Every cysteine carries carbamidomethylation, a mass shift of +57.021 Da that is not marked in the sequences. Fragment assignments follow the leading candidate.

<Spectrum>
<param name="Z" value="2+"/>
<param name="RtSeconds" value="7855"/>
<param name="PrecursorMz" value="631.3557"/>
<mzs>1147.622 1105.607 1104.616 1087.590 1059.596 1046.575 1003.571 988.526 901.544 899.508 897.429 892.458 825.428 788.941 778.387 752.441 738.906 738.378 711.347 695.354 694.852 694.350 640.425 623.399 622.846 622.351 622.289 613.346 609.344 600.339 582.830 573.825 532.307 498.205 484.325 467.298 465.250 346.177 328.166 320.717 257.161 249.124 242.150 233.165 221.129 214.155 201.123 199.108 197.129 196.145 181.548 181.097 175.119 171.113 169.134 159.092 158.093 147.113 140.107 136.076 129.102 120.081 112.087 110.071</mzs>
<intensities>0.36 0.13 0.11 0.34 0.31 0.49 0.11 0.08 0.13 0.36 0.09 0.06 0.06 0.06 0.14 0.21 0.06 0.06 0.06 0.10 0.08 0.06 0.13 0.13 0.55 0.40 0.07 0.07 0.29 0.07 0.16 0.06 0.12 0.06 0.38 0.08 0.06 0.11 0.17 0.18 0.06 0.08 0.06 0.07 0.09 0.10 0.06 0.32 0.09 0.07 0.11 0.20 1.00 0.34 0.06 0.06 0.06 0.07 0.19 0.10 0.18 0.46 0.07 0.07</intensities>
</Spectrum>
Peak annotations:
175.119: y1 +R
484.325: y4 +PLV
640.425: y5 +R
320.717: y5++
532.307: y8++ +FFE
582.830: y9++ +T
199.108: b2 +PT
346.177: b3 +F
622.289: b5 +FE
778.387: b6 +R
988.526: b8 +PL
1087.590: b9 +V
158.093: y1-NH3
257.161: y2-NH3
467.298: y4-NH3
623.399: y5-NH3
752.441: y6-NH3
899.508: y7-NH3
1046.575: y8-NH3
1147.622: y9-NH3
573.825: y9-H2O++
181.097: b2-H2O
328.166: b3-H2O
171.113: a2
1059.596: a9
622.351: p-H2O++
622.846: p-NH3++
221.129: internal TF-CO
249.124: internal TF
112.087: immonium R-NH3
120.081: immonium F
Plausible peptides:
- PTFFERPLVR: 99%
Modified residues: none; Formula: C60H92N16O14; Calculated mass: 1260.6979 Da; Error: -0.8 ppm; Measured neutral mass: 1260.697 Da

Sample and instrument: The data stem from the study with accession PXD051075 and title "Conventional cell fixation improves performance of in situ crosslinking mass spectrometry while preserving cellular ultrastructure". The study covers Escherichia coli and Homo sapiens. Proteins were subjected to digestion with trypsin. Which instrument and fragmentation? Orbitrap Eclipse and HCD.